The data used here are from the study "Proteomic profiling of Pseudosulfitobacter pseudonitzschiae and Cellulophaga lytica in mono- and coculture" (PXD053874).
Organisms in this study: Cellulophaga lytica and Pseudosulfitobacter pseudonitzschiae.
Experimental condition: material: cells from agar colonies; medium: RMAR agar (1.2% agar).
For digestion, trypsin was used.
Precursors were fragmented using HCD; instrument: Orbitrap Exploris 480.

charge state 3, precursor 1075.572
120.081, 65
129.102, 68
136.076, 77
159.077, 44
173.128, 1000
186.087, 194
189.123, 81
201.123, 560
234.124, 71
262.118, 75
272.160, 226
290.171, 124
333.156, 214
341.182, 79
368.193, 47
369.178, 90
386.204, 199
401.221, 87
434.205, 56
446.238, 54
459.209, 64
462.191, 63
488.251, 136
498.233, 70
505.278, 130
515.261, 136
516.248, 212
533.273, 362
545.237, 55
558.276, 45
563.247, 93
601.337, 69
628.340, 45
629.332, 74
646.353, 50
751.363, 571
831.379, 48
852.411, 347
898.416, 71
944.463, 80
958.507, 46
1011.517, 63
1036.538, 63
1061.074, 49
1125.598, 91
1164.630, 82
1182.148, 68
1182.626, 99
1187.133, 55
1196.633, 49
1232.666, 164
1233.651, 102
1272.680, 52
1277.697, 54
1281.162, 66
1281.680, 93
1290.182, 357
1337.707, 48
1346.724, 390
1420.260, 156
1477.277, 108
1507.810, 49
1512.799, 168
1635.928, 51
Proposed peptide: SIANFIDTLEVSDAIKTELKAITPSNYTGI (prob. 0.99)
PTMs: none
Chemical formula: C144H234N34O49
Matched intensity: 84%
Backbone bonds with an ion: 17 of 29
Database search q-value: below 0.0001
Protein match: Adenylosuccinate lyase (Celly_0145, F0RG20)
Location: 418-447
Observed mass: 3223.694 Da
Residues the ladder does not order: S1-I2, V11-K16, T17-E18, A21-I22, P24-Y27, G29-I30
Identified fragments: a2+ at 173.128, y7+ at 751.363, b2+ at 201.123, y25++ at 1346.724, b5+ at 533.273, y24++ at 1290.182, y8+ at 852.411, b3+ at 272.160, int. ANF at 333.156, b5-NH3+ at 516.248, b4+ at 386.204, int. AN at 186.087, y28++ at 1512.799, y23++ at 1232.666, y26++ at 1420.260, b5-H2O+ at 515.261, a5+ at 505.278, y3+ at 290.171, y27++ at 1477.277, int. PSNYT at 563.247, y24-NH3++ at 1281.680, y21++ at 1125.598, b4-NH3+ at 369.178, y11+ at 1164.630, y2+ at 189.123, Imm-Y at 136.076, int. NF at 262.118, b6-NH3+ at 629.332, int. NF-CO at 234.124, y22++ at 1182.148, y24-H2O++ at 1281.162, Imm-F at 120.081, int. DTLE at 459.209, y10+ at 1036.538, b22++ at 1187.133, y12+ at 1277.697, int. IANF at 446.238, b6+ at 646.353, y20++ at 1061.074, y14+ at 1507.810, y25-H2O++ at 1337.707, b4-H2O+ at 368.193, b6-H2O+ at 628.340, int. TG at 159.077